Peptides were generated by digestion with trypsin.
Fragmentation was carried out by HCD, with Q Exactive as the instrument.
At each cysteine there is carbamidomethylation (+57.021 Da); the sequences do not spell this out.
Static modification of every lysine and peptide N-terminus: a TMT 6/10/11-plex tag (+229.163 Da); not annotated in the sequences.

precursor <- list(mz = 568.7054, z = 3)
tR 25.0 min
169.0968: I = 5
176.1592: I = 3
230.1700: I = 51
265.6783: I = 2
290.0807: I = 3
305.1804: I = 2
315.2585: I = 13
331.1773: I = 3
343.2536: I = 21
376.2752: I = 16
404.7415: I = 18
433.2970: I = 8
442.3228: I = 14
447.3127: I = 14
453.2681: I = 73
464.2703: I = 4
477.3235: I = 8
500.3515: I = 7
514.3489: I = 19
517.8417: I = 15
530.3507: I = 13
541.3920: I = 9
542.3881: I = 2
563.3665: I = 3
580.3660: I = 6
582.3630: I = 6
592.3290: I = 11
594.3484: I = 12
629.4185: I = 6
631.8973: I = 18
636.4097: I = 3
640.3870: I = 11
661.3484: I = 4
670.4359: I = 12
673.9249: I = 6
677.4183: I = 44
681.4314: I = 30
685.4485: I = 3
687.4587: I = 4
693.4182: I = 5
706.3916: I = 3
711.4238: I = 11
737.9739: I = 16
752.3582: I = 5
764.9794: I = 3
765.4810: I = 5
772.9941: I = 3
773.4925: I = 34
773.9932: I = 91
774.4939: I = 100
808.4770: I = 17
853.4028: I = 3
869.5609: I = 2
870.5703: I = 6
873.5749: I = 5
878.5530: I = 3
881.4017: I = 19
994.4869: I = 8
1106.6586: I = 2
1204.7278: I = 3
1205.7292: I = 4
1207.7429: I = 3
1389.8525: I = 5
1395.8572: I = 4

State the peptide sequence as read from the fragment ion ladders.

Precursor at m/z 568.7054 and 3+, hence neutral mass 1703.094 Da.

From the C-terminus, the y series, with water plus one proton (19.018) as its origin:
y1 376.2752: +357.2574 = K(+229.16)
y2 433.2970: +57.0218 = G
y3 580.3660: +147.0690 = F
y4 677.4183: +97.0523 = P
Taking the last y ion from MH+ leaves 1026.68 = a stretch that the mass alone does not identify

Reading the b ions from the N-terminus, with a proton (1.007) as the start:
b1 343.2536: +342.2463 = L/I with the terminal +229.16
b2 442.3228: +99.0692 = V
b3 541.3920: +99.0692 = V
b4 670.4359: +129.0439 = E

Given the precursor mass, the b ion at 670.4359 and the y ion at 677.4183 break bonds that are 357.25 apart: K(+229.16)

This spectrum was matched to IVVEKPFGK, which has a computed mass of 1703.095 Da. The masses do not tell L from I, so that choice is not read from the ladders.

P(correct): 99%
Explained peaks:
376.2752,y1 +K
433.2970,y2 +G
580.3660,y3 +F
677.4183,y4 +P
517.8417,y5^2 +K
582.3630,y6^2 +E
631.8973,y7^2 +V
681.4314,y8^2 +V
343.2536,b1 +I
442.3228,b2 +V
541.3920,b3 +V
670.4359,b4 +E
514.3489,b5^2 +K
636.4097,b7^2 +PF
315.2585,a1
685.4485,internal-VVEK
230.1700,whole tag